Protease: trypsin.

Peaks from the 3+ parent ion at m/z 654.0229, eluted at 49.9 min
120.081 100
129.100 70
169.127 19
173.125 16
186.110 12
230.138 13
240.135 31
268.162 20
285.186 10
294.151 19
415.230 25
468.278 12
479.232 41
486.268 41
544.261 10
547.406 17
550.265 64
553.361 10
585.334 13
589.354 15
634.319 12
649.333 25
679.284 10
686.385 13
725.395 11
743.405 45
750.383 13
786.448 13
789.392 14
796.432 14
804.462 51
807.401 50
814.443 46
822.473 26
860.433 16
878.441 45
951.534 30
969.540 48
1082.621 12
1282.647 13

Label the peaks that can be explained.
Imm-F at 120.081; b2-H2O at 240.135; y2 at 294.151; y4-CH4SO at 415.230; b4 at 468.278; y4 at 479.232; y5-CH4SO at 486.268; y5 at 550.265; y6-CH4SO at 585.334; y6 at 649.333; y7-CH4SO at 686.385; y8-CH4SO at 743.405; y7 at 750.383; y8-H2O at 789.392; b8-H2O at 804.462; y8 at 807.401; y9-CH4SO at 814.443; b8 at 822.473; y9-H2O at 860.433; y9 at 878.441; b9-H2O at 951.534; b9 at 969.540; b10 at 1082.621

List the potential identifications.
EKPLPVASFIAGTVAGQM[+15.9949]K (secure)

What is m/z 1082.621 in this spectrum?
For m/z 1082.621, the assignment is b10: the first 10 residues (EKPLPVASFI), charge 1+.

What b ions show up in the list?
b4, b8, b9 and b10.

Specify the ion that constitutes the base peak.
m/z 120.081 is identified as Imm-F, representing the immonium ion of phenylalanine.